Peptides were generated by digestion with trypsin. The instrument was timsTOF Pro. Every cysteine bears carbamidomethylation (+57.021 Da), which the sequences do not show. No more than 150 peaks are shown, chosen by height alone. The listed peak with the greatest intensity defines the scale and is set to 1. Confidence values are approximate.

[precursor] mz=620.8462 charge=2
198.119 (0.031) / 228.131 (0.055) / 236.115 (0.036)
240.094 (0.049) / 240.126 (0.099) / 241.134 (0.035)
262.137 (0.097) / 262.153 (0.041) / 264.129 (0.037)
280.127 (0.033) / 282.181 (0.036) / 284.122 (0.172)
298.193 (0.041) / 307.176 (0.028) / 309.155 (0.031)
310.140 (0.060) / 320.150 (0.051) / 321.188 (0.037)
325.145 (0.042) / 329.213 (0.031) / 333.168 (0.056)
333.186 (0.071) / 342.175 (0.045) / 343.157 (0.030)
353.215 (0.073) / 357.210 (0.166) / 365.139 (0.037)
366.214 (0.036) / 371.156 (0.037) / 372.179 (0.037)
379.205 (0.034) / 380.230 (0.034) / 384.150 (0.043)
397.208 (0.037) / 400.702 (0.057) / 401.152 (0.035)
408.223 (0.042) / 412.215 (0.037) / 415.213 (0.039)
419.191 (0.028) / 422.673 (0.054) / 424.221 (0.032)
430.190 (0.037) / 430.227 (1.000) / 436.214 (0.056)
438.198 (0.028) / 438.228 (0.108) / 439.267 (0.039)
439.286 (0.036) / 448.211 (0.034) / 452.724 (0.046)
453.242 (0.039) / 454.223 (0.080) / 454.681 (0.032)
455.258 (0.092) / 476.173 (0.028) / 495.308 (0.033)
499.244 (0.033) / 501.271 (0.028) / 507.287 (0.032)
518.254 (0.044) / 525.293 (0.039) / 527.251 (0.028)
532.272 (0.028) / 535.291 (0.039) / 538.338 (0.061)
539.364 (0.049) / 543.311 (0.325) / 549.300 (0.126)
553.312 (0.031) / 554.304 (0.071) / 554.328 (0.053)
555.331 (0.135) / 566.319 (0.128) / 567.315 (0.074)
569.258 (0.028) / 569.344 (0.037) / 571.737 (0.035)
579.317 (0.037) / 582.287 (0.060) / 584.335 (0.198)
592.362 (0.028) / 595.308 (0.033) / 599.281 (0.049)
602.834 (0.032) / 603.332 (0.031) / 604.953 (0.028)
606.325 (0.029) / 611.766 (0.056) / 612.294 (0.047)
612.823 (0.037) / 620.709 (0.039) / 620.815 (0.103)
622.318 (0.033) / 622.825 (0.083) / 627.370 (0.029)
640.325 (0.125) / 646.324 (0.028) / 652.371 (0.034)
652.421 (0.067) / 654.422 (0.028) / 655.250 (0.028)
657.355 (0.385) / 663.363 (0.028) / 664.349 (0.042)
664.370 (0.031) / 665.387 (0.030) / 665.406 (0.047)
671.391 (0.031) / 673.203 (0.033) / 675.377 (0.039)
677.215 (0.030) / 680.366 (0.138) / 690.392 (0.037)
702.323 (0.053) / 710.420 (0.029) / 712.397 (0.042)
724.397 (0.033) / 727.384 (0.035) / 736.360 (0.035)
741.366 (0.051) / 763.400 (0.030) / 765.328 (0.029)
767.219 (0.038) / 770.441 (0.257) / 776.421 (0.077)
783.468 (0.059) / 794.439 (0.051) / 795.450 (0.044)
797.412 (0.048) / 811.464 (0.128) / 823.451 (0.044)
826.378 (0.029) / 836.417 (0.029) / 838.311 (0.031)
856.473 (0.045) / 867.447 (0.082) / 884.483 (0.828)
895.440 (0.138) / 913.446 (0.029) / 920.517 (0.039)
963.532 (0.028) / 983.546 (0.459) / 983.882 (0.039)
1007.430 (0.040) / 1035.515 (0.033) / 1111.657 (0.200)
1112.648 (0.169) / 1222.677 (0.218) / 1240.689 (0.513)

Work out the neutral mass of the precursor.
1239.678 Da, where the mass equals 2 times (m/z − 1.00728).

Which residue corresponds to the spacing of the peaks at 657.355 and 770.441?
The match is leucine or isoleucine (L/I): gap 113.086, residue mass 113.084.

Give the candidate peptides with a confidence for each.
EKVNLNLPADK (high)

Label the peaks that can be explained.
262.137 y2+
333.168 y3+
430.227 y4+
543.311 y5+
657.355 y6+
770.441 y7+
884.483 y8+
983.546 y9+
1111.657 y10+
357.210 b3+
584.335 b5+
811.464 b7+
412.215 y4-H2O+
525.293 y5-H2O+
640.325 y6-NH3+
867.447 y8-NH3+
453.242 b4-H2O+
454.223 b4-NH3+
566.319 b5-H2O+
680.366 b6-H2O+
794.439 b7-NH3+
329.213 a3+
783.468 a7+
1240.689 parent+
228.131 int(NL)
282.181 int(LPA)
284.122 int(PAD)
342.175 int(NLN)
397.208 int(LPAD)
455.258 int(NLNL)

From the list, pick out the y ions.
y2, y3, y4, y5, y6, y7, y8, y9 and y10.

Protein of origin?
alpha-glucosidase (LOC113068422, A0A6P6MKX0, Carassius auratus), residues 755 to 765; it is shared, with other genes numbering 5.

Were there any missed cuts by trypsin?
1, located after K2.

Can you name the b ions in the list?
b3, b5 and b7.